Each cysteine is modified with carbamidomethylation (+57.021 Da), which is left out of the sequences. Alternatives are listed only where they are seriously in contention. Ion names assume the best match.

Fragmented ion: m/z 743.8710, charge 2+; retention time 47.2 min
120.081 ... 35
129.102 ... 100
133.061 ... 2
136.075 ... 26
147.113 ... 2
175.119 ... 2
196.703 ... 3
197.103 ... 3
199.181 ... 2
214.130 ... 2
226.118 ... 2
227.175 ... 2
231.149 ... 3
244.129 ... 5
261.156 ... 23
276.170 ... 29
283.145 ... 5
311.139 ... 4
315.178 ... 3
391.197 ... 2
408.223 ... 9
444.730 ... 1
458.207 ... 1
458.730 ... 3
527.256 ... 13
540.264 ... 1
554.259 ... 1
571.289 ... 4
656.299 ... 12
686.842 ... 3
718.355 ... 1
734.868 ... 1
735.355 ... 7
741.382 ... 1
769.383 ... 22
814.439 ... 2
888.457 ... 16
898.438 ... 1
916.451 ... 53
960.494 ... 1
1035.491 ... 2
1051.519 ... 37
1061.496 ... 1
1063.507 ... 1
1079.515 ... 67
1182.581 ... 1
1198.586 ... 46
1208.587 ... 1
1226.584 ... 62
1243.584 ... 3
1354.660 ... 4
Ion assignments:
120.081: F immonium
133.061: y1
136.075: Y immonium
197.103: b2-NH3
214.130: b2
244.129: y2-NH3
261.156: y2
276.170: int FK
283.145: int FY-CO
311.139: int FY
315.178: b3
391.197: y3-NH3
408.223: y3
458.207: int FYF
458.730: b8++
527.256: b5
540.264: b9++
554.259: y4-NH3
571.289: y4
656.299: b6
718.355: y5
734.868: p-H2O++
735.355: p-NH3++
769.383: b7
888.457: a8
898.438: b8-H2O
916.451: b8
1051.519: a9
1061.496: b9-H2O
1079.515: b9
1198.586: a10
1226.584: b10
Candidate: GRTPDELFYFKN
Est. probability: 99%
Mods: none | Elemental formula: C69H99N17O20 | Theoretical neutral mass: 1485.7252 Da | Mass error: +1.5 ppm | Intensity explained: 78% | Cleavages seen: 9 of 11 | Taxon: Sordaria macrospora | Residues the ladder does not order: G1-R2, P4-D5

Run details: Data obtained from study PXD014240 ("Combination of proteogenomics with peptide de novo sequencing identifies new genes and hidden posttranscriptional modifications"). The material is from Sordaria macrospora. Sample conditions: strain: R19027 (wild type); genotype: wild type; genome: PRJNA391581; material: mycelium; time: 7 days; medium: BMM liquid medium; method: trypsin digestion, pH 8. Protein cleavage by trypsin.